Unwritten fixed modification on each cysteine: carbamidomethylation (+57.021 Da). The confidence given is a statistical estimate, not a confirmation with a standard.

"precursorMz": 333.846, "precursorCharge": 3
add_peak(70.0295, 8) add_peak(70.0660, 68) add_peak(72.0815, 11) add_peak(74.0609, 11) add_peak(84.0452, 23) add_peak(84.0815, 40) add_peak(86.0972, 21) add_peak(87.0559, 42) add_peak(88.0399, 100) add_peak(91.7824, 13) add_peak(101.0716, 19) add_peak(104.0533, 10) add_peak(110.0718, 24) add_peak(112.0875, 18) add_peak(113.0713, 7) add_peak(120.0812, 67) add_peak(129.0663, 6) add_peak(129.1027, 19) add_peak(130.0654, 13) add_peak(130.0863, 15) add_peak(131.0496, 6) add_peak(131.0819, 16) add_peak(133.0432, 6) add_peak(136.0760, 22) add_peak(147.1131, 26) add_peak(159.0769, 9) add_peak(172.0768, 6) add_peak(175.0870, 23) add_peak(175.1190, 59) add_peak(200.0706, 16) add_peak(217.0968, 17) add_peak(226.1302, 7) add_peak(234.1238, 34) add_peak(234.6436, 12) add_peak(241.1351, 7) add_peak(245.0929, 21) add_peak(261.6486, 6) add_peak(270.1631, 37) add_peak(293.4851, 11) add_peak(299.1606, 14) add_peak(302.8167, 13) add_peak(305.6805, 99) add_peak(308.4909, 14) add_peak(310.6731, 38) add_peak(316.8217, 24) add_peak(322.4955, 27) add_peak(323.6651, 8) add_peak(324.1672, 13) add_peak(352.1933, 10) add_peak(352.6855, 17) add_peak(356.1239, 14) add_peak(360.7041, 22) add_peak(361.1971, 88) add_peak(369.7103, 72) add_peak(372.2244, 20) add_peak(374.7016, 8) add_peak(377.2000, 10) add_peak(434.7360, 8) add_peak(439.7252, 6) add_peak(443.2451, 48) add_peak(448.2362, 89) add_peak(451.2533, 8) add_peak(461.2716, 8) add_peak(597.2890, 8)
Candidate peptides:
1. NFQAAHRR 0.99
Mods: none | Monoisotopic mass: 998.5158 Da | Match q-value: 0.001 | Source protein: PC4 and SFRS1-interacting protein (Psip1, Q99JF8) | Position in protein: 291-298 | Taxon: Mus musculus | Precursor neutral mass: 998.516 Da | Order not shown by the fragments: H6-R7
Peak annotations: 84.0452 [imm. Q-NH3], 87.0559 [a1], 101.0716 [imm. Q], 110.0718 [imm. H], 112.0875 [imm. R-NH3], 120.0812 [imm. F], 175.1190 [y1], 226.1302 [y3-NH3++], 234.1238 [a2], 234.6436 [y3++], 245.0929 [b2-NH3], 261.6486 [y4-NH3++], 270.1631 [y4++], 305.6805 [y5++], 361.1971 [y6-NH3++], 369.7103 [y6++], 434.7360 [y7-NH3++], 443.2451 [y7++], 451.2533 [y3-NH3]

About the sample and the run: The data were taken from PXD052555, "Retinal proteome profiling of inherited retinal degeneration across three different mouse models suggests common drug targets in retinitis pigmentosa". Derived from Mus musculus. The peptides come from proteins digested with trypsin. For these measurements the instrument was Q Exactive and fragmentation was done by HCD.